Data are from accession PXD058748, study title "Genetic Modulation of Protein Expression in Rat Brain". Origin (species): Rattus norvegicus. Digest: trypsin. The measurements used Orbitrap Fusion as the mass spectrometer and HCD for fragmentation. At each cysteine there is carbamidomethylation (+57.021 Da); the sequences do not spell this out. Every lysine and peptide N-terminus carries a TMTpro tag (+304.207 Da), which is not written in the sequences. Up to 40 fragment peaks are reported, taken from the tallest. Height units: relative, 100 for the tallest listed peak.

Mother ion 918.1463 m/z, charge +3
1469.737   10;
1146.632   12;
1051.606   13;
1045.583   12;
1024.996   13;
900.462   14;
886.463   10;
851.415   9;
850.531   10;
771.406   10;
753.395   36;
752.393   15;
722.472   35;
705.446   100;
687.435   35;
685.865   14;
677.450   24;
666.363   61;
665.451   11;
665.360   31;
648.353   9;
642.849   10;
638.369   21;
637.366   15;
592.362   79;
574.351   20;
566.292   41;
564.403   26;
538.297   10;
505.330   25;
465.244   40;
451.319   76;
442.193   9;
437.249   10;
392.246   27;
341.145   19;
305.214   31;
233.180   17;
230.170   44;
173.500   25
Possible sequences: {"SISIPQDTHSSEDSNQGTIK": "99%"}
Elemental formula: C103[13C]14H192N28[15N]4O43
Precursor error: -0.1 ppm
Explained intensity: 58%
Bonds covered: 14 of 19
Protein: Mitogen-activated protein kinase kinase kinase kinase 3 (Map4k3, Q924I2)
Organism: Rattus norvegicus
Precursor neutral mass: 2751.417 Da
Stretches of unproven order: P5-D7, S11-D13, S14-N15
Annotation: [(451.319, "y1"), (564.403, "y2"), (665.451, "y3"), (722.472, "y4"), (850.531, "y5"), (1051.606, "y7"), (1469.737, "y11"), (392.246, "b1"), (505.330, "b2"), (592.362, "b3"), (705.446, "b4"), (1045.583, "b7"), (1146.632, "b8"), (685.865, "b10^2+"), (851.415, "b13^2+"), (574.351, "b3-H2O"), (687.435, "b4-H2O"), (677.450, "a4"), (341.145, "int(PQD)"), (442.193, "int(PQDT)"), (305.214, "whole tag")]